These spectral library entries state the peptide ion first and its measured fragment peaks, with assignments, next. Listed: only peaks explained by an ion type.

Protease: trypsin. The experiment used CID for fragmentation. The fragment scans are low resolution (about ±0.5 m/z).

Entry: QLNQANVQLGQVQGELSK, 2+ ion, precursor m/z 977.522
1186.66|100 = y11
751.39|89 = b7-NH3
1058.62|76 = y10
1399.76|48 = y13
1187.67|40 = y11 isotope
760.48|40 = y7
1169.65|38 = y11-NH3
1285.84|34 = y12
661.37|34 = y6
1059.64|29 = y10 isotope
533.34|27 = y5
1276.69|24 = b12-NH3
1400.77|24 = y13 isotope
1470.87|23 = y14
752.36|22 = b7-NH3 isotope
888.39|21 = y8
992.57|20 = b9-NH3
538.26|19 = b5-NH3
644.40|18 = y6-NH3
750.39|18 = b7-H2O
1170.64|16 = y11-NH3 isotope
467.28|16 = b4-NH3
1286.71|16 = y12 isotope
1275.67|14 = b12-H2O
1277.73|12 = b12-NH3 isotope
652.31|12 = b6-NH3
993.54|11 = b9-NH3 isotope
1293.80|10 = b12
761.57|10 = y7 isotope
1009.55|10 = b9
643.47|10 = y12(2+) or y6-H2O
1471.85|9 = y14 isotope
1382.70|9 = y13-NH3
1598.93|9 = y15
1176.69|9 = b11-H2O
Probability correct: 99%